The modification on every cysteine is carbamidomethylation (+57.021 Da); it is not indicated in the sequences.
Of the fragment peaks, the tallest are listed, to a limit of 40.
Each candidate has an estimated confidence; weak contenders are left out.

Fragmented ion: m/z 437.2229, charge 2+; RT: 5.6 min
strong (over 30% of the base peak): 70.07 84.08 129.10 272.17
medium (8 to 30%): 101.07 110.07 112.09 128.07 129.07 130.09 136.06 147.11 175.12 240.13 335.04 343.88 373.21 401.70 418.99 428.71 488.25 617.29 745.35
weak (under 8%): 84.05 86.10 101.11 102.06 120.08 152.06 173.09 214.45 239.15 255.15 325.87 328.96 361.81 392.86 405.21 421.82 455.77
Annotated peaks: 175.12 [y1 +R] | 272.17 [y2 +P] | 488.25 [y4 +SE] | 617.29 [y5 +E] | 745.35 [y6 +Q] | 255.15 [y2-NH3] | 239.15 [b2-H2O] | 240.13 [b2-NH3] | 101.11 [a1] | 428.71 [parent-NH3 2+] | 70.07 [imm(P)] | 84.05 [imm(E-H2O)] | 84.08 [imm(K-NH3)] | 101.07 [imm(Q)] | 102.06 [imm(E)] | 112.09 [imm(R-NH3)]
Sequence: KQESEPR
Estimated confidence: 0.99
Could also be: none
Explained intensity: 52%
Taxon: Homo sapiens
Residues the ladder does not order: S4-E5

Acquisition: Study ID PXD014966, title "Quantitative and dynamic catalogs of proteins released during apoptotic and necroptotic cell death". Taxon: Homo sapiens. Conditions of this sample: time: 7 h; method: label-free. Digestion: trypsin. Ion dissociation was performed by HCD.